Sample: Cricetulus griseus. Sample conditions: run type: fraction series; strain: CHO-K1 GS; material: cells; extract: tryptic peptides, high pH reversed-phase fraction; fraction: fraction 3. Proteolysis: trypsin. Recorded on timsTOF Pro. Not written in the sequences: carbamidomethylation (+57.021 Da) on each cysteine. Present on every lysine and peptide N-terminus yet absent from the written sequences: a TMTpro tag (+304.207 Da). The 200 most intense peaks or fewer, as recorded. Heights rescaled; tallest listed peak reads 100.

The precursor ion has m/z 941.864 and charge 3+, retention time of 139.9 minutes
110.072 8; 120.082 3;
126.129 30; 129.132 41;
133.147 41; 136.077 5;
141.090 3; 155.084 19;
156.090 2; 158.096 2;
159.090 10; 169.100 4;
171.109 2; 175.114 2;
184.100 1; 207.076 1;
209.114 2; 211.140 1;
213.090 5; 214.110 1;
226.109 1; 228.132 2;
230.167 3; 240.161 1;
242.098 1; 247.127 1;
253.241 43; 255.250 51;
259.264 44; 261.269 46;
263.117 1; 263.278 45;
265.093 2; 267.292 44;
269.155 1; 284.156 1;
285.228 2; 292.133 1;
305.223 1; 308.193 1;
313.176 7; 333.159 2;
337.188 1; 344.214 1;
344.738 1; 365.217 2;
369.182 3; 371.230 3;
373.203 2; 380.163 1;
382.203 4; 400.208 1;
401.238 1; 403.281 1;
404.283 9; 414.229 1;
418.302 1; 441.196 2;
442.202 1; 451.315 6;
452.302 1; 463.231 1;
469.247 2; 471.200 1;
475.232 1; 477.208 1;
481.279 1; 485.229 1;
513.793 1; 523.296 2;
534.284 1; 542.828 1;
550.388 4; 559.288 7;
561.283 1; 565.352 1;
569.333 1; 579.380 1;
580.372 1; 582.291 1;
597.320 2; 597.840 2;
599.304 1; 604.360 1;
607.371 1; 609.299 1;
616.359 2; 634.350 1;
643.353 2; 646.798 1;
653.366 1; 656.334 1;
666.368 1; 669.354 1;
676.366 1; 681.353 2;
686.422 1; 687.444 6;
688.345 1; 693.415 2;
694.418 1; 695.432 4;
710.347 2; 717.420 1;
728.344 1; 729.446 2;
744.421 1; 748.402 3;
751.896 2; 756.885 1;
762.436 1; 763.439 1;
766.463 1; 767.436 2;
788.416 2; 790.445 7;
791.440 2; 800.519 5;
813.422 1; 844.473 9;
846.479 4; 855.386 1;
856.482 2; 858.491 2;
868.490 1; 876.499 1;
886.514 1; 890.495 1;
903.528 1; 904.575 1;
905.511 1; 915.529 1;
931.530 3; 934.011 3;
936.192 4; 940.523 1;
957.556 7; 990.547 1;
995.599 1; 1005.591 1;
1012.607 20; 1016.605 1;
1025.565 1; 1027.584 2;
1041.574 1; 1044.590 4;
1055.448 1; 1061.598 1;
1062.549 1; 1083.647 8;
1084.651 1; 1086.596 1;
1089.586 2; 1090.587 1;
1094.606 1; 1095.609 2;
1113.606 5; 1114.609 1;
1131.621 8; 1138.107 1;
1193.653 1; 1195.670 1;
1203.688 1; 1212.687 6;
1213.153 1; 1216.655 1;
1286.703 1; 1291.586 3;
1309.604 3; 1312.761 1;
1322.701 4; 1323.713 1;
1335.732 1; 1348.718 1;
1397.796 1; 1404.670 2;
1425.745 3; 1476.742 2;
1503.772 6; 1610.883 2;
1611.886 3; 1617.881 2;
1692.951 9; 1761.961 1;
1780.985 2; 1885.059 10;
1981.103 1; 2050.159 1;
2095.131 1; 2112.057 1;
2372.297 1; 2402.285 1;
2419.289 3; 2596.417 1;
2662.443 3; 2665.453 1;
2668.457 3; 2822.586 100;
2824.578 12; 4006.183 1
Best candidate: VPDLDISSPGINVEAPDIHVK (prob. 0.99)
Modifications: only the fixed ones
Chemical formula: C114[13C]14H209N27[15N]4O39
Theoretical neutral mass: 2822.5675 Da
Explained intensity: 27%
Cleavages seen: 14 of 20
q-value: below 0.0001
Precursor neutral mass: 2822.570 Da
Stretches of unproven order: P2-D3, P9-V13, P16-D17
Assigned peaks:
110.072 → immonium H
126.129 → reporter ion
129.132 → reporter ion
133.147 → reporter ion
404.283 → b(1)
451.315 → y(1)
550.388 → y(2)
597.840 → y(8)-H2O²⁺
616.359 → b(3)
687.444 → y(3)
729.446 → b(4)
800.519 → y(4)
844.473 → b(5)
890.495 → y(14)²⁺
934.011 → y(15)²⁺
936.192 → precursor-NH3³⁺
957.556 → b(6)
990.547 → y(16)²⁺
1012.607 → y(6)
1044.590 → b(7)
1083.647 → y(7)
1084.651 → y(7) 13C
1095.609 → y(18)-H2O²⁺
1113.606 → b(8)-H2O
1114.609 → b(8)-H2O 13C
1131.621 → b(8)
1195.670 → y(8)-NH3
1212.687 → y(8)
1611.886 → b(13)
1692.951 → y(13)
1761.961 → y(14)-H2O
2095.131 → y(17)
2402.285 → y(20)-H2O